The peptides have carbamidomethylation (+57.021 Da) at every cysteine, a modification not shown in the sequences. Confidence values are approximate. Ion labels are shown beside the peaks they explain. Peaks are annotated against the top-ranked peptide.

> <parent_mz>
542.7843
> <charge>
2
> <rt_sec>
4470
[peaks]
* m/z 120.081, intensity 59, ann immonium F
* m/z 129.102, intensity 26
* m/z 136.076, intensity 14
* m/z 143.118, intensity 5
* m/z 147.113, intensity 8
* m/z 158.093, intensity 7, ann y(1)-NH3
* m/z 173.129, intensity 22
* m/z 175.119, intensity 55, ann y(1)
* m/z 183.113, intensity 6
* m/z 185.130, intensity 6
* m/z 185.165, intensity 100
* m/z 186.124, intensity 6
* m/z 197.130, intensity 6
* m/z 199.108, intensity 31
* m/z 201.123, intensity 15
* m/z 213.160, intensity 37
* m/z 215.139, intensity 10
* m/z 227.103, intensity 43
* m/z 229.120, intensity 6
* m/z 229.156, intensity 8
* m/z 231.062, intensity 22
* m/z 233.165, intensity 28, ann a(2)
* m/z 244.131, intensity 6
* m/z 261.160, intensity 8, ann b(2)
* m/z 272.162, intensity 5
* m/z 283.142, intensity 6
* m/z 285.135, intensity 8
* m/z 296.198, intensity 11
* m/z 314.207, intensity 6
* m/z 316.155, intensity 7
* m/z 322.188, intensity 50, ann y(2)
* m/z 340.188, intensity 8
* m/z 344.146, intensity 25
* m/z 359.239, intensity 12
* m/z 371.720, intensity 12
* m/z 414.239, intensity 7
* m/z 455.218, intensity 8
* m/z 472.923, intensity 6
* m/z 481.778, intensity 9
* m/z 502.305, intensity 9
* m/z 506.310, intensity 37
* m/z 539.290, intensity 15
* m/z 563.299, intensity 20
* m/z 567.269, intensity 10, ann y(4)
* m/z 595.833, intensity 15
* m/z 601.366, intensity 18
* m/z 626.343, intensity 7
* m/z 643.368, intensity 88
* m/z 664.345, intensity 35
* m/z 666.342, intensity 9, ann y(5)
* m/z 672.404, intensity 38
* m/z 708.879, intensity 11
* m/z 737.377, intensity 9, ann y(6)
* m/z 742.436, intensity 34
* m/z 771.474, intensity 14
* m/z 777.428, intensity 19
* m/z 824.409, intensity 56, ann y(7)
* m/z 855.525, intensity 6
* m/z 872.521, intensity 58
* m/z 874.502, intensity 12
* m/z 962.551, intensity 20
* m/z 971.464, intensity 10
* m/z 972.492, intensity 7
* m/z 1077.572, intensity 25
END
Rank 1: IFSAVMNFR
Confidence: very high, 99%
PTMs: none; Calculated monoisotopic mass: 1083.5535 Da; Bonds covered: 6 of 8; Order taken from the database: I1-F2, M6-N7
Probable co-eluting peptide: LVTVAVLVDR [z=2] - b(2) 213.160, b(3) 314.207, y(5) 601.366, y(6) 672.404, y(7) 771.474, y(8) 872.521

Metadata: The sample is from Sporothrix sp. Proteins were subjected to digestion with trypsin. Run on Orbitrap Exploris 480, fragmented with HCD.